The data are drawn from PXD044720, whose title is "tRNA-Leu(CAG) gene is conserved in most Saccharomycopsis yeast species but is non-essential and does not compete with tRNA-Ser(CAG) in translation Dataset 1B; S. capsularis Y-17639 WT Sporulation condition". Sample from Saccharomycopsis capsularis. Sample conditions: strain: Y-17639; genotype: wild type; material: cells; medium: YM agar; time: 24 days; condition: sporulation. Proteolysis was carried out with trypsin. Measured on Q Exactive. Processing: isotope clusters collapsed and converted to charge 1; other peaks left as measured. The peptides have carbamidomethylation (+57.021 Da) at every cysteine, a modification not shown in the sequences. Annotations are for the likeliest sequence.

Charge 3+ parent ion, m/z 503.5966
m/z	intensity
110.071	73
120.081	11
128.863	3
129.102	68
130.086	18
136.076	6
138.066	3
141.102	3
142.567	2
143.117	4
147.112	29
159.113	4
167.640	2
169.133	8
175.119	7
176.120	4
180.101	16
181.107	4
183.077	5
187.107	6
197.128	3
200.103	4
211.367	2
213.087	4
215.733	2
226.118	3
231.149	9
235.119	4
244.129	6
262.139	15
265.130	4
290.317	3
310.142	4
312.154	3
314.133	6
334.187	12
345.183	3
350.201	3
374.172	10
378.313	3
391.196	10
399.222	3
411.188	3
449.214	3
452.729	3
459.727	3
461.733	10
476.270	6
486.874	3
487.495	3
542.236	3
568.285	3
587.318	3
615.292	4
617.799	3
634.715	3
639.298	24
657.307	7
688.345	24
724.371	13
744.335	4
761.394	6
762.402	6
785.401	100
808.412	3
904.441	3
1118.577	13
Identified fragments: 110.071 -> H immonium, 120.081 -> F immonium, 129.102 -> y1-H2O, 130.086 -> y1-NH3, 147.112 -> y1, 169.133 -> PV-CO internal, 197.128 -> PV internal, 213.087 -> DP internal, 235.119 -> HP internal, 244.129 -> y2-H2O, 262.139 -> y2, 312.154 -> DPV internal, 314.133 -> PDT internal, 334.187 -> PVH internal, 374.172 -> b3-NH3, 391.196 -> b3, 411.188 -> PPDT internal, 449.214 -> DPVH internal, 452.729 -> y8-H2O^2, 461.733 -> y8^2, 476.270 -> y4, 587.318 -> b5, 639.298 -> PPDTLD internal, 688.345 -> y6, 724.371 -> b6, 785.401 -> y7, 904.441 -> y8-H2O, 1118.577 -> y10
Putative IDs:
  KFDPVHPPDTLDK | confident
Molecular formula: C69H105N17O21
Monoisotopic mass: 1507.7671 Da
Bond coverage: 7 of 12
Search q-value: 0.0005
Protein: L-lactate dehydrogenase (cytochrome) (DASC09_058050, A0AAV5QVC4)
Precursor neutral mass: 1507.768 Da
Order not shown by the fragments: K1-D3, P4-V5, P8-D9, T10-L11